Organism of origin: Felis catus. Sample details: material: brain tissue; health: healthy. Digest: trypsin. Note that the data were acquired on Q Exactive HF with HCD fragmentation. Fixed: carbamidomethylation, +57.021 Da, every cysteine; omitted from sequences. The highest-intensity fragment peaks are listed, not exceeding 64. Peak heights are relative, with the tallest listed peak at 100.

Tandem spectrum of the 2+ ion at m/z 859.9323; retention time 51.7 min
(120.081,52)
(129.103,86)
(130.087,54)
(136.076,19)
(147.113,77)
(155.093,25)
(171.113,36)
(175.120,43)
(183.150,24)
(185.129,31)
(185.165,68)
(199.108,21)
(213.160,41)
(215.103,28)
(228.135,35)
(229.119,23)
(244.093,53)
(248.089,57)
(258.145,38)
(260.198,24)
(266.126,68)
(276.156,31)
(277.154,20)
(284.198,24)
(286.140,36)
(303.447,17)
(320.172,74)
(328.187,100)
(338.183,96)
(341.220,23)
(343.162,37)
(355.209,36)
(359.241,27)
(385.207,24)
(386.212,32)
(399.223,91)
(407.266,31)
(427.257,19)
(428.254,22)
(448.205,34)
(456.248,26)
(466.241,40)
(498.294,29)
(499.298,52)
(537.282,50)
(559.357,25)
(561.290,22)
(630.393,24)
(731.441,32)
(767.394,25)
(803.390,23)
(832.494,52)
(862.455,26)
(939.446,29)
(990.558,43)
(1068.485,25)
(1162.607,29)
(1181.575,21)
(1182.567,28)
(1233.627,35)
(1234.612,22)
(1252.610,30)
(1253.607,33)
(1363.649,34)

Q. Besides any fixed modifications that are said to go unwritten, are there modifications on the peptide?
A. No modifications to list.

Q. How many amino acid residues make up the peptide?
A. Peptide length = 16 residues.

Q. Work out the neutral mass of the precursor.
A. A neutral mass of 1717.850 Da follows from (m/z − 1.00728) × 2.

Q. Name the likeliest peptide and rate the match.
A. LPTSSFSHSTLLGDEK (95%)

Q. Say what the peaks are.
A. 399.223 = b4; 129.103 = y1-H2O; 147.113 = y1; 130.087 = y1-NH3; 120.081 = Imm-F; 258.145 = y2-H2O; 286.140 = int. PTS; 448.205 = y4; 276.156 = y2; 862.455 = y8; 183.150 = a2; 284.198 = a3; 803.390 = y15++; 561.290 = y5

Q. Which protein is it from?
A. Microtubule associated protein 1A (MAP1A, A0ABI7Z5R3), residues 1525 to 1540.